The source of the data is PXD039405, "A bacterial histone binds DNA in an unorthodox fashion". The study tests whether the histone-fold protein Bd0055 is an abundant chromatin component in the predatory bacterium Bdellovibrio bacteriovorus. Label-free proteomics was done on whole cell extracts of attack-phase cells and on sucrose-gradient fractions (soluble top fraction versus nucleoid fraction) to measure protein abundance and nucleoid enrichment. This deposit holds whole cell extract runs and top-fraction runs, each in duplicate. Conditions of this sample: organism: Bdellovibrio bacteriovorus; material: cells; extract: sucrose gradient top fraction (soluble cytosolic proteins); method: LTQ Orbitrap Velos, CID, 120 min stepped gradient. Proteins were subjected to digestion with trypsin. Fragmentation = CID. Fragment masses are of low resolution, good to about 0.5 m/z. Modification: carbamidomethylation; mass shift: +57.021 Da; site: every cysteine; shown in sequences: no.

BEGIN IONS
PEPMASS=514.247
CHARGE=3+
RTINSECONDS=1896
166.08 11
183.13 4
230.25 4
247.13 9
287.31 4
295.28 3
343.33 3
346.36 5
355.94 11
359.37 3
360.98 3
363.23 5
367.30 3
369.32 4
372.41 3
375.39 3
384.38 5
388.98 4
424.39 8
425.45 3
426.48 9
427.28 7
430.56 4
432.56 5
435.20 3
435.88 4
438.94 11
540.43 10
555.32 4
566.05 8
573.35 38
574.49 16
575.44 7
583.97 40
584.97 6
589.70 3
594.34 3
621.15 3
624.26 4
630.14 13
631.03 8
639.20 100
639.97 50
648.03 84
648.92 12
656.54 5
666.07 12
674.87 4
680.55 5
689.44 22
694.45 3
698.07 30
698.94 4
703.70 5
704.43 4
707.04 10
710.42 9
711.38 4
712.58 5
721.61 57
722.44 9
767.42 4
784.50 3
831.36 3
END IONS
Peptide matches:
- VM(+15.99)QSMTHHPLTDK, probability 0.99
Molecular formula: C64H105N19O21S2
Monoisotopic mass: 1539.7174 Da
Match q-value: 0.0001
Species: Bdellovibrio bacteriovorus
Peak identities:
- y3 +TDK, 363.23
- y5 +PL, 573.35
- y6 +H, 710.42
- y6++, 355.94
- y7++ +H, 424.39
- y9++ +MT, 540.43
- y10++ +S, 583.97
- y11++ +Q, 648.03
- y12++ +M(+15.99), 721.61
- b2 +VM(+15.99), 247.13
- b6, 694.45
- b7 +H, 831.36
- b12++, 698.07
- y5-H2O, 555.32
- y5 M+1, 574.49
- y6 M+1, 711.38